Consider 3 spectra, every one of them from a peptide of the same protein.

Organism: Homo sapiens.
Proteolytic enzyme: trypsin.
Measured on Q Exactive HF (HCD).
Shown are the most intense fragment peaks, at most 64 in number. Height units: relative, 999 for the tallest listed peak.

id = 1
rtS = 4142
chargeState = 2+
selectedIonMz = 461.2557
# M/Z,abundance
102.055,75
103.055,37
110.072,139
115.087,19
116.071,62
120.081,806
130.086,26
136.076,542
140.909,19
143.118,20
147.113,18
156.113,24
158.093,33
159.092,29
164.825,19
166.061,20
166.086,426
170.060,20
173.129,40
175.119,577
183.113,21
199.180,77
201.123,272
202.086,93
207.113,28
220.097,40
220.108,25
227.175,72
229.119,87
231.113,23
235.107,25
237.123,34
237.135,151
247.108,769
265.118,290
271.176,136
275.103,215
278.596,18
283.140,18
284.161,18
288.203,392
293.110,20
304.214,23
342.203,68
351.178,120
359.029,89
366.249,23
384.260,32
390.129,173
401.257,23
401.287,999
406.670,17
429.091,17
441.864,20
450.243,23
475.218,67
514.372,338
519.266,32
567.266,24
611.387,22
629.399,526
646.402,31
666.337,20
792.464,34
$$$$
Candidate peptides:
  EYDILIR: 99%
Peak assignments: 102.055 [a1], 136.076 [imm. Y], 158.093 [y1-NH3], 175.119 [y1], 199.180 [int IL-CO], 201.123 [int DI-CO], 227.175 [int IL], 229.119 [int DI], 265.118 [a2], 271.176 [y2-NH3], 275.103 [b2-H2O], 288.203 [y2], 293.110 [b2], 342.203 [int DIL], 384.260 [y3-NH3], 390.129 [b3-H2O], 401.287 [y3], 514.372 [y4], 611.387 [y5-H2O], 629.399 [y5], 792.464 [y6]

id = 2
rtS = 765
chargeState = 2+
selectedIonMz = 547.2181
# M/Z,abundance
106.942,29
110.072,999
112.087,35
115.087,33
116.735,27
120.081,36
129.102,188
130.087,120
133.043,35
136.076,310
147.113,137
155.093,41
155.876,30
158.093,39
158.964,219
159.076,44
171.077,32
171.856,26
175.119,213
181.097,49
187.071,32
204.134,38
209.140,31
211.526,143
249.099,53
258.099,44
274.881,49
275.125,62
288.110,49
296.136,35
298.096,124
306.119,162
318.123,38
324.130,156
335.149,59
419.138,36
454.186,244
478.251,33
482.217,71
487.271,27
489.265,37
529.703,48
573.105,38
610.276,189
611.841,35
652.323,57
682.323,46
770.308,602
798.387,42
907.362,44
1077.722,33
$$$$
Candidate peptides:
  GEHC[Carbamidomethyl]QFC[Carbamidomethyl]R: 99%
Peak assignments: 110.072 [imm. H], 112.087 [imm. R-NH3], 120.081 [imm. F], 133.043 [imm. C(cam)], 158.093 [y1-NH3], 159.076 [a2], 175.119 [y1], 187.071 [b2], 296.136 [a3], 298.096 [b5-NH3^2], 306.119 [b3-H2O], 318.123 [y2-NH3], 324.130 [b3], 335.149 [y2], 454.186 [y6^2], 482.217 [y3], 610.276 [y4], 770.308 [y5], 907.362 [y6]

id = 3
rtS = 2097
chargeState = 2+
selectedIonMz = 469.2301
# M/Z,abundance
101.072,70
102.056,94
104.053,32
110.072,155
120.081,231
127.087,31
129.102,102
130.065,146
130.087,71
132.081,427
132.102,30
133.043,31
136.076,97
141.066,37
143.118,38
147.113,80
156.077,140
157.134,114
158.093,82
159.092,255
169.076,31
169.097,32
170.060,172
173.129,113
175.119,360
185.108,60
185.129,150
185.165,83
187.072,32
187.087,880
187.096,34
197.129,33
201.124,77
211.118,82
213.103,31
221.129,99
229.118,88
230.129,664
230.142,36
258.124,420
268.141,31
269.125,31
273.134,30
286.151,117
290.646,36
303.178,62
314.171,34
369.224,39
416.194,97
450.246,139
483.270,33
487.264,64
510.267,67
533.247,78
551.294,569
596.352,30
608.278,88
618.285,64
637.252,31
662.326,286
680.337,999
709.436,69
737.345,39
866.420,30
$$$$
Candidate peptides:
  AWETFQR: 99%
Peak assignments: 101.072 [imm. Q], 102.056 [imm. E], 120.081 [imm. F], 158.093 [y1-NH3], 159.092 [imm. W], 175.119 [y1], 230.129 [a2], 258.124 [b2], 286.151 [y2-NH3], 303.178 [y2], 450.246 [y3], 551.294 [y4], 662.326 [y5-H2O], 680.337 [y5], 866.420 [y6]

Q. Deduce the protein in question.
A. Laminin subunit beta-1 (LAMB1, P07942).